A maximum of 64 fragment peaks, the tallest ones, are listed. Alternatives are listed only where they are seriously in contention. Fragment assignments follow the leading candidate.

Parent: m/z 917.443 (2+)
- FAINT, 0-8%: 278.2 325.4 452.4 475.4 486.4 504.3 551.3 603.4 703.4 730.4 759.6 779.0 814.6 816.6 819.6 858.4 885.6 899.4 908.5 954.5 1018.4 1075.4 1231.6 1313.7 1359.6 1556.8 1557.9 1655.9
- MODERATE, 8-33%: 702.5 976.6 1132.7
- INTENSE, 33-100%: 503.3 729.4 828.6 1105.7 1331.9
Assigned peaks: y2+ 278.2, y4+ 503.3, y6+ 729.4, y7+ 858.4, y8+ 1018.4, y9+ 1075.4, y10+ 1132.7, y11+ 1231.6, y12+ 1359.6, b2+ 475.4, b3+ 603.4, b4+ 702.5, b5+ 759.6, b6+ 816.6, b7+ 976.6, b8+ 1105.7, b10+ 1331.9, b12+ 1556.8, b13+ 1655.9, b10-H2O+ 1313.7, precursor-H2O++ 908.5, y4+ iso1 504.3, b4+ iso1 703.4, y6+ iso1 730.4, b12+ iso1 1557.9
Putative peptide: (tmtpro)-GLQVGGC(cam)EPEPQVC(cam) (prob. 99%)
Mods: a TMTpro tag on the N-terminus, carbamidomethylation on C7 and carbamidomethylation on C14
Theoretical neutral mass: 1832.8722 Da
Share of listed intensity explained: 70%
Backbone bonds with an ion: 10 of 13
Protein match: Thimet oligopeptidase (THOP1, P52888)
Location: 676-689
Organism: Homo sapiens
Order not shown by the fragments: G1-L2, P9-E10, P11-Q12

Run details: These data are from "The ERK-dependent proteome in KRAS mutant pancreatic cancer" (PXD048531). Origin (species): Homo sapiens. The study maps ERK-dependent protein and phosphosite changes in KRAS mutant pancreatic cancer cell lines treated with the selective ERK1/2 inhibitor SCH772984 or DMSO for 1 and 24 h. Each cell line forms one TMTpro 16-plex set (quadruplicates per condition and time), fractionated by high-pH reversed phase and analysed for global proteome and Fe-NTA/TiO2-enriched phosphoproteome. Experimental condition: material: cultured cells; health: pancreatic ductal adenocarcinoma (KRAS mutant); extract: total peptides (global proteome); multiplexed conditions: SCH772984 1 uM vs vehicle (DMSO), 1 h and 24 h; fraction: 8. Digested with trypsin. Instrument and fragmentation method: Orbitrap Fusion Lumos, CID. Fragment masses are of low resolution, good to about 0.5 m/z.